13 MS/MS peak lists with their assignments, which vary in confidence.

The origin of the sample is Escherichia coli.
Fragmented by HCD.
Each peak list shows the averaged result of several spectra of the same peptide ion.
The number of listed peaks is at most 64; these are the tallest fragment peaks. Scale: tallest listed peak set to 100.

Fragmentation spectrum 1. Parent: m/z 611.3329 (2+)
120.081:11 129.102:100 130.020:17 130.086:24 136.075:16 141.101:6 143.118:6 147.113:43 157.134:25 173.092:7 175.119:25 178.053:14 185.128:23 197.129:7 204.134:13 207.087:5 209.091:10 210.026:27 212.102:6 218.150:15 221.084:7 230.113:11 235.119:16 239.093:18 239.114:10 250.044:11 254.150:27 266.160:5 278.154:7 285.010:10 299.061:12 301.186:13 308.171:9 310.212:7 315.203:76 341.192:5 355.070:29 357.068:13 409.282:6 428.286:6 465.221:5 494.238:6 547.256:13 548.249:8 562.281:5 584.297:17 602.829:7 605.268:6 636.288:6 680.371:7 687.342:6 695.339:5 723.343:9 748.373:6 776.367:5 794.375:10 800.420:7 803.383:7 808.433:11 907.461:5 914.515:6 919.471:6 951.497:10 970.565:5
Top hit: LATQQS[Formyl]HIPAK
Conf.: firm
Monoisotopic mass: 1220.6513 Da
Share of listed intensity explained: 41%
From protein: Integration host factor subunit beta (ihfB, P0A6Y1)
Protein positions: 10-20
Order taken from the database: L1-A2, T3-Q4, S6-H7
Assigned peaks:
* 147.113 = y1
* 218.150 = y2
* 315.203 = y3
* 428.286 = y4
* 680.371 = y6
* 808.433 = y7
* 185.128 = b2
* 794.375 = b7
* 907.461 = b8
* 129.102 = y1-H2O
* 130.086 = y1-NH3
* 919.471 = y8-NH3
* 776.367 = b7-H2O
* 157.134 = a2
* 494.238 = int(QS[Formyl]HI)

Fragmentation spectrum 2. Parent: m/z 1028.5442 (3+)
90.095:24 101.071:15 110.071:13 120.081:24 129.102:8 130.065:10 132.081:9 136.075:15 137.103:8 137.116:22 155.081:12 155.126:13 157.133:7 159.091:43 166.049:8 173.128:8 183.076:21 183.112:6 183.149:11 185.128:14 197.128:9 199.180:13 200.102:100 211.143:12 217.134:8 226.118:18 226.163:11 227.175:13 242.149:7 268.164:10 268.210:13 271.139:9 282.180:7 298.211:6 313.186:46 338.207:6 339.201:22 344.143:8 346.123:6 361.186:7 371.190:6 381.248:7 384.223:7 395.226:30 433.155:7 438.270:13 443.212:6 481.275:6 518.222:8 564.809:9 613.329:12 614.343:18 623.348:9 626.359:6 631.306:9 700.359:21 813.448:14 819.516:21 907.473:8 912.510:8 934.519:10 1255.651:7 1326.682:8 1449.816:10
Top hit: N[Methyl]PEAMAASLKAQLLAD[Methyl]LADLDVLSTEDLK
Conf.: speculative
Other candidates: N[Methyl]PEAMAASLKAQLLADLADLDVLSTED[Methyl]LK [speculative]; N[Methyl]PEAMAASLKAQLLADLADLD[Methyl]VLSTEDLK [speculative]; N[Methyl]PEAMAASLKAQLLADLAD[Methyl]LDVLSTEDLK [speculative]
Assigned peaks (best match):
* 226.118 = b2
* 129.102 = y1-H2O
* 1255.651 = y24-NH3^2+
* 101.071 = a1

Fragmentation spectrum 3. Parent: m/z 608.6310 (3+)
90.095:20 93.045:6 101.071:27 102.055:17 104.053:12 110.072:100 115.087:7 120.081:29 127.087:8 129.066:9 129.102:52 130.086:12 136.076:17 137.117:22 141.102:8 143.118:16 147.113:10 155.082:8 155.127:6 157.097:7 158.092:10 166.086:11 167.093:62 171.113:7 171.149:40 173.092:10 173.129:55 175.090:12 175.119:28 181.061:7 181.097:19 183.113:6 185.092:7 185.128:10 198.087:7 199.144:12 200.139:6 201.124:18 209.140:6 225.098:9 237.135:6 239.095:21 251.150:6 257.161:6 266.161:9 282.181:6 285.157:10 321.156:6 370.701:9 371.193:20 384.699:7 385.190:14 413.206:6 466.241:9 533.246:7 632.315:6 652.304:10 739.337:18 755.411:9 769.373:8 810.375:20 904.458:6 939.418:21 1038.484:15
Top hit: QNLH[Carbamidomethyl]VHVEASGEQYR
Conf.: good
Monoisotopic mass: 1822.8711 Da
Share of listed intensity explained: 35%
From protein: ATP-dependent 6-phosphofructokinase isozyme 2 (pfkB, P06999)
Protein positions: 91-105
Order taken from the database: Q1-H6, G11-E12, Q13-Y14
Assigned peaks:
* 175.119 = y1
* 466.241 = y3
* 652.304 = y5
* 739.337 = y6
* 810.375 = y7
* 939.418 = y8
* 1038.484 = y9
* 158.092 = y1-NH3
* 321.156 = y2-NH3
* 225.098 = b2-H2O
* 533.246 = b4-NH3
* 632.315 = b5-NH3
* 769.373 = b6-NH3
* 384.699 = b6-H2O^2+
* 385.190 = b6-NH3^2+
* 101.071 = a1
* 102.055 = immonium E
* 110.072 = immonium H
* 136.076 = immonium Y

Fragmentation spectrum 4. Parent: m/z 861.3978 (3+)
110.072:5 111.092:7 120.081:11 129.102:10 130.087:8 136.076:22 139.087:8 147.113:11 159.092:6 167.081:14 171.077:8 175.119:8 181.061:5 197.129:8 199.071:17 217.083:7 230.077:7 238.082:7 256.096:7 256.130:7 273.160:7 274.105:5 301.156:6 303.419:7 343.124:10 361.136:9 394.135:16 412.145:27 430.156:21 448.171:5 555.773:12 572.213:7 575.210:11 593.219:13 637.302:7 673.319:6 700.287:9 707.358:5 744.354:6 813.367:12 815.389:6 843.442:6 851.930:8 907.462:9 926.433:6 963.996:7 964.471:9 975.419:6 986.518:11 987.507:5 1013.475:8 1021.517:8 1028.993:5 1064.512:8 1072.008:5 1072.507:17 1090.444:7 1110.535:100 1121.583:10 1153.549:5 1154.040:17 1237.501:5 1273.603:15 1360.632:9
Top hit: [Acetyl]-AAGYELGKDITLAM[Oxidation]DC[Carbamidomethyl]AASEFYK
Conf.: fair
Other candidates: AAGYELGK[Acetyl]DITLAM[Oxidation]DC[Carbamidomethyl]AASEFYK [speculative]
From protein: Enolase (eno, P0A6P9)
Protein positions: 232-254
Assigned peaks (best match):
* 147.113 = y1
* 673.319 = y5
* 744.354 = y6
* 815.389 = y7
* 975.419 = y8
* 1090.444 = y9
* 1237.501 = y10
* 129.102 = y1-H2O
* 130.087 = y1-NH3
* 167.081 = b2-H2O
* 120.081 = immonium F
* 136.076 = immonium Y

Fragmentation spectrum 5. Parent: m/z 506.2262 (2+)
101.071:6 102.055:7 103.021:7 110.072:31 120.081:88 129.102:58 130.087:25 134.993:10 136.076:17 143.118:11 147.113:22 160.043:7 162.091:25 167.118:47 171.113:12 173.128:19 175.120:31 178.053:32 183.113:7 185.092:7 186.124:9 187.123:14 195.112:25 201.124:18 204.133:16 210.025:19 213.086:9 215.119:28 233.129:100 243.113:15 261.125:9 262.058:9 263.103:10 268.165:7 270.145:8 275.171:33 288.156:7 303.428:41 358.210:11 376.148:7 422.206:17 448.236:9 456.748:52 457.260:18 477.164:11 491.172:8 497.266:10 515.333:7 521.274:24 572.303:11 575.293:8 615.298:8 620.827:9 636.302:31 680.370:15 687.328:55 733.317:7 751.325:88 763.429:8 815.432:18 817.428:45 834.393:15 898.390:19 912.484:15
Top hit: [Acetyl]-AFDDVM[Oxidation]AGK
Conf.: firm
Monoisotopic mass: 1010.4379 Da
Share of listed intensity explained: 49%
From protein: Thiol:disulfide interchange protein DsbC (dsbC, P0AEG6)
Protein positions: 168-176
Order taken from the database: none
Assigned peaks:
* 147.113 = y1
* 204.133 = y2
* 275.171 = y3
* 422.206 = y4
* 521.274 = y5
* 636.302 = y6
* 751.325 = y7
* 898.390 = y8
* 261.125 = b2
* 376.148 = b3
* 491.172 = b4
* 129.102 = y1-H2O
* 130.087 = y1-NH3
* 186.124 = y2-H2O
* 358.210 = y4-CH4SO
* 572.303 = y6-CH4SO
* 687.328 = y7-CH4SO
* 733.317 = y7-H2O
* 834.393 = y8-CH4SO
* 243.113 = b2-H2O
* 233.129 = a2
* 477.164 = int(DDVM[Oxidation])
* 120.081 = immonium F

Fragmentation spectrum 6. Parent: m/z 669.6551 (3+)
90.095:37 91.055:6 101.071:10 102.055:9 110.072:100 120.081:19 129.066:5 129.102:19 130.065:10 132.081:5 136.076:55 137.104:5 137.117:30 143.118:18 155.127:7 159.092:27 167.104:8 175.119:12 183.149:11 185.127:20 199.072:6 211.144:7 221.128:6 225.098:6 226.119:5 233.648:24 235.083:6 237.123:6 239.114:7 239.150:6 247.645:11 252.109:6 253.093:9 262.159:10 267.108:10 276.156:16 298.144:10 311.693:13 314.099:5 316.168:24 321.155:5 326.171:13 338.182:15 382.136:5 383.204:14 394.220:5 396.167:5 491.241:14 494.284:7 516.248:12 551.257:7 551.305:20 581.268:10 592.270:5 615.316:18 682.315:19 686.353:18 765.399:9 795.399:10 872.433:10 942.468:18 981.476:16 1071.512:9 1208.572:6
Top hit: GLNHEFK[Label:13C(6)15N(2)]EGDWAVAEMR[Label:13C(6)15N(4)]
Conf.: good
Monoisotopic mass: 2005.9435 Da
Share of listed intensity explained: 32%
From protein: Exoribonuclease 2 (rnb, P30850)
Protein positions: 117-133
Order taken from the database: G1-E5, F6-D10, A14-E15
Assigned peaks:
* 185.127 = y1
* 316.168 = y2
* 516.248 = y4
* 615.316 = y5
* 686.353 = y6
* 872.433 = y7
* 551.257 = b5
* 143.118 = a2
* 102.055 = immonium E
* 110.072 = immonium H
* 120.081 = immonium F
* 159.092 = immonium W

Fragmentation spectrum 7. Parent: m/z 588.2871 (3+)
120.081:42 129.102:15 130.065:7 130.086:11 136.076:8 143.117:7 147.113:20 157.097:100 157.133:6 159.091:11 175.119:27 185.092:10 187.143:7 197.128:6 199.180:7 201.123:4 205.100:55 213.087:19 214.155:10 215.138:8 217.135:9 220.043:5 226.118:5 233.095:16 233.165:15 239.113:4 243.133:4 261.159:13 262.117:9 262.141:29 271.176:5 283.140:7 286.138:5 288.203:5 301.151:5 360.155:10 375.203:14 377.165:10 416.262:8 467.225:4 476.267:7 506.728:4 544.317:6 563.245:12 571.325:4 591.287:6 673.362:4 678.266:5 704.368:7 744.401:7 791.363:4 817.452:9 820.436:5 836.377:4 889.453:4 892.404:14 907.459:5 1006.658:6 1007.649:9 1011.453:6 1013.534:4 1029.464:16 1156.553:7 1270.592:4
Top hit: TMLFNI[Methyl]HTLDWDDK
Conf.: firm
Monoisotopic mass: 1761.8396 Da
Share of listed intensity explained: 42%
From protein: Glycerol kinase (glpK, P0A6F3)
Protein positions: 190-203
Order taken from the database: T1-M2, L3-F4
Assigned peaks:
* 147.113 = y1
* 262.141 = y2
* 377.165 = y3
* 563.245 = y4
* 678.266 = y5
* 791.363 = y6
* 892.404 = y7
* 1029.464 = y8
* 1156.553 = y9
* 1270.592 = y10
* 233.095 = b2
* 129.102 = y1-H2O
* 130.086 = y1-NH3
* 1011.453 = y8-H2O
* 506.728 = y8-NH3^2+
* 205.100 = a2
* 375.203 = int(LFN)
* 467.225 = int(HTLD)
* 120.081 = immonium F
* 159.091 = immonium W

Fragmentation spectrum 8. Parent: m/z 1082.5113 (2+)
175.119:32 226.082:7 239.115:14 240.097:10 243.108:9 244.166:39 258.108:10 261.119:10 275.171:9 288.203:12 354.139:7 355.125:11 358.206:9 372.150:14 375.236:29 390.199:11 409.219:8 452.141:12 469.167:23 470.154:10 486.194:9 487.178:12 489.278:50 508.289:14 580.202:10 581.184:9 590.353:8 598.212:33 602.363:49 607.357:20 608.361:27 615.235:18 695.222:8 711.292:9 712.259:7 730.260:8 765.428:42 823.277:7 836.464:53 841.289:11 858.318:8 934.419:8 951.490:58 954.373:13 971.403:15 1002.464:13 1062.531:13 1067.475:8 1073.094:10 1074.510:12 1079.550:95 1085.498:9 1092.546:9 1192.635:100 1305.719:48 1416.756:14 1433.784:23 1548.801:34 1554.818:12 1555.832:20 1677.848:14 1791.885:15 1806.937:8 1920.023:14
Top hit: GGEQN[Deamidated]EDQLLQDAYLNSLR
Conf.: good
Other candidates: GGEQ[Deamidated]NEDQLLQDAYLNSLR [speculative]
Monoisotopic mass: 2163.0080 Da
Share of listed intensity explained: 67%
From protein: O-acetyl-ADP-ribose deacetylase (ymdB, P0A8D6)
Protein positions: 88-106
Order taken from the database: G1-Q4
Assigned peaks (best match):
* 175.119 = y1
* 288.203 = y2
* 375.236 = y3
* 489.278 = y4
* 602.363 = y5
* 765.428 = y6
* 836.464 = y7
* 951.490 = y8
* 1079.550 = y9
* 1192.635 = y10
* 1305.719 = y11
* 1433.784 = y12
* 1548.801 = y13
* 1677.848 = y14
* 372.150 = b4
* 487.178 = b5
* 358.206 = y3-NH3
* 1062.531 = y9-NH3
* 1416.756 = y12-NH3
* 226.082 = b3-H2O
* 354.139 = b4-H2O
* 355.125 = b4-NH3
* 469.167 = b5-H2O
* 470.154 = b5-NH3
* 598.212 = b6-H2O
* 841.289 = b8-H2O
* 954.373 = b9-H2O
* 1067.475 = b10-H2O
* 240.097 = int(EQ-H2O)
* 258.108 = int(EQ)

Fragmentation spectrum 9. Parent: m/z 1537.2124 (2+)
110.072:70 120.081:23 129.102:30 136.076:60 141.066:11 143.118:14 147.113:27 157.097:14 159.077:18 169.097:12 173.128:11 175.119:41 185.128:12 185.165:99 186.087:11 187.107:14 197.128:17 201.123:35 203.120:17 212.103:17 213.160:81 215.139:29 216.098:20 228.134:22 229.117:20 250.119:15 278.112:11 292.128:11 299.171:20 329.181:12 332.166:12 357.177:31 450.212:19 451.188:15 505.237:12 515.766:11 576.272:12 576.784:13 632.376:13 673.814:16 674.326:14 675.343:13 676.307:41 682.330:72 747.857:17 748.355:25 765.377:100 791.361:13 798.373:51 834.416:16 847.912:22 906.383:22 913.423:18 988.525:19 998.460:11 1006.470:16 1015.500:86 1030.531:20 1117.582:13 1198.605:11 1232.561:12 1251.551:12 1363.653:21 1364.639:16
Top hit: LVIENYQGEGEMVTM[Oxidation]PNHPNKPEMGSR
Conf.: tentative
Other candidates: LVIENYQGEGEM[Oxidation]VTMPNHPNKPEMGSR [tentative]
From protein: Glutamine--tRNA ligase (glnS, P00962)
Protein positions: 352-378
Assigned peaks (best match):
* 175.119 = y1
* 450.212 = y4
* 676.307 = y6
* 1015.500 = y9
* 213.160 = b2
* 185.165 = a2
* 332.166 = int(MVT)
* 357.177 = int(IEN)
* 110.072 = immonium H
* 136.076 = immonium Y

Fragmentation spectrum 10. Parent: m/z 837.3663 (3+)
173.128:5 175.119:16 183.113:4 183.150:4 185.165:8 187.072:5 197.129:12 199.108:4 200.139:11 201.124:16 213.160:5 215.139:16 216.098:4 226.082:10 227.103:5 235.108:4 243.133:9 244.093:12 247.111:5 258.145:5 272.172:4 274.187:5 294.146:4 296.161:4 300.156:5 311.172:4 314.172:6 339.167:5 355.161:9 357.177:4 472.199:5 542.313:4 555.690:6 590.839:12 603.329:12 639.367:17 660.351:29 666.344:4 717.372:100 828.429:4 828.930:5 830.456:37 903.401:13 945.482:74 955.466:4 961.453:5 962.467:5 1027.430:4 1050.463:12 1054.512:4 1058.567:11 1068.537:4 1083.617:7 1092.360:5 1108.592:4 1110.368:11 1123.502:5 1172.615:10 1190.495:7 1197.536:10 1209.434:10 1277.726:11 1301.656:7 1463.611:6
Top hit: EGC[Glutathione]SLEDAVENIDIGGPTMVR
Conf.: firm
Monoisotopic mass: 2509.0771 Da
Share of listed intensity explained: 64%
From protein: Bifunctional purine biosynthesis protein PurH (purH, P15639)
Protein positions: 115-135
Order taken from the database: E1-G2, C3-A8, P17-M19
Assigned peaks:
* 175.119 = y1
* 274.187 = y2
* 603.329 = y5
* 660.351 = y6
* 717.372 = y7
* 830.456 = y8
* 945.482 = y9
* 1058.567 = y10
* 1172.615 = y11
* 1301.656 = y12
* 187.072 = b2
* 1110.368 = b8
* 1209.434 = b9
* 1092.360 = b8-H2O
* 173.128 = int(SL-CO)
* 183.113 = int(SL-H2O)
* 199.108 = int(PT)
* 201.124 = int(SL)
* 215.139 = int(LE-CO)
* 216.098 = int(EN-CO)
* 226.082 = int(EN-H2O)
* 243.133 = int(LE)
* 244.093 = int(EN)
* 300.156 = int(AVE)
* 339.167 = int(ENI-H2O)
* 357.177 = int(ENI)
* 472.199 = int(ENID)

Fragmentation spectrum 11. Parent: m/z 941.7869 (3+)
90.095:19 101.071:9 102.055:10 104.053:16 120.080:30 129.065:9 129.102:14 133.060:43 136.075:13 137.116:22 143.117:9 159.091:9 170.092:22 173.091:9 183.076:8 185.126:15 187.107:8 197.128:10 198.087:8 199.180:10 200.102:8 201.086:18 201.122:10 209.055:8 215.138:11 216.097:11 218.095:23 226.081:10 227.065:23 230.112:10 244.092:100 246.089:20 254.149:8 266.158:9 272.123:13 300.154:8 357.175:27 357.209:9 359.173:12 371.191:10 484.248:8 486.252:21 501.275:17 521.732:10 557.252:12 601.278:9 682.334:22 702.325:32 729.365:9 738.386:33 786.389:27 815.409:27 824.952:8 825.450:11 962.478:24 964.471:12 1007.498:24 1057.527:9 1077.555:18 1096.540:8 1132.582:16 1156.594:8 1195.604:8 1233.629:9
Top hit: DQIIEAVAAM[Oxidation]SVM[Carbamyl]DVVELISAMEEK[Carbamyl]
Conf.: speculative
Other candidates: DQIIEAVAAMSVM[Carbamyl]DVVELISAM[Oxidation]EEK[Carbamyl] [speculative]
Assigned peaks (best match):
* 244.092 = b2
* 357.175 = b3
* 173.091 = y1-NH3
* 226.081 = b2-H2O
* 227.065 = b2-NH3
* 216.097 = a2
* 101.071 = immonium Q
* 102.055 = immonium E
* 104.053 = immonium M

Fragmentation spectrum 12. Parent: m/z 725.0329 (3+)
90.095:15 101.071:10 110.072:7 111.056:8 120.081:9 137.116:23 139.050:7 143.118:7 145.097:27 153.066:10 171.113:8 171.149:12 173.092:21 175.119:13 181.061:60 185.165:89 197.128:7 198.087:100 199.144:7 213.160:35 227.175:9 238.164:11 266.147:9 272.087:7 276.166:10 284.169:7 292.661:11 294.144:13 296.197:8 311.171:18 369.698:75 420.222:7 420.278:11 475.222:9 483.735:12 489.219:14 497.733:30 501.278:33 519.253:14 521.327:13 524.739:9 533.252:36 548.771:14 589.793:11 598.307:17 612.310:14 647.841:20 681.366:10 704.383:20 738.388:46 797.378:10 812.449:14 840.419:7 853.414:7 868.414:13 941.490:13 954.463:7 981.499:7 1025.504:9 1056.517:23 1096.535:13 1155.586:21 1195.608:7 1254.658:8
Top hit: VITASDSSGTVVDESGFTK[Label:13C(6)15N(2)]EK[Label:13C(6)15N(2)]
Conf.: good
Monoisotopic mass: 2172.0769 Da
Share of listed intensity explained: 24%
From protein: NADP-specific glutamate dehydrogenase (gdhA, P00370)
Protein positions: 258-278
Order taken from the database: V1-I2, T3-T10, S15-F17, E20-K21
Assigned peaks:
* 284.169 = y2
* 420.278 = y3
* 521.327 = y4
* 812.449 = y7
* 941.490 = y8
* 1056.517 = y9
* 1155.586 = y10
* 1254.658 = y11
* 213.160 = b2
* 137.116 = y1-H2O
* 296.197 = b3-H2O
* 185.165 = a2
* 120.081 = immonium F

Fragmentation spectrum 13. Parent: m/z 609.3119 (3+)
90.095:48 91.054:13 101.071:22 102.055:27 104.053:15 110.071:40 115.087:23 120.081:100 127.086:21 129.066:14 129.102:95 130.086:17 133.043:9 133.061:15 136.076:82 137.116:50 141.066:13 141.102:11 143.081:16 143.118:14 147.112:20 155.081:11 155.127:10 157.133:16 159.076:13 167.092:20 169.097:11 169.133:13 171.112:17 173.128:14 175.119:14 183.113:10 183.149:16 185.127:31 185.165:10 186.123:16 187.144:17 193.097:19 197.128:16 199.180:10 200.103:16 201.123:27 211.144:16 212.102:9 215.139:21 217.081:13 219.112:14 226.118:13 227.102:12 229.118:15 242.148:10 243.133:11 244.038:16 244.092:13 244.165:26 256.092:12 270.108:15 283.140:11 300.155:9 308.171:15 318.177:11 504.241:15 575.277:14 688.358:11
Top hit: EFYK[Label:13C(6)15N(2)]DGKYVLAGEGNK
Conf.: good
Monoisotopic mass: 1824.9138 Da
Share of listed intensity explained: 32%
From protein: Enolase (eno, P0A6P9)
Protein positions: 251-266
Order taken from the database: E1-V9, G12-E13, G14-N15
Assigned peaks:
* 147.112 = y1
* 318.177 = y3
* 504.241 = y5
* 575.277 = y6
* 688.358 = y7
* 129.102 = y1-H2O
* 130.086 = y1-NH3
* 102.055 = a1
* 242.148 = int(LAG)
* 244.092 = int(GEG)
* 120.081 = immonium F
* 136.076 = immonium Y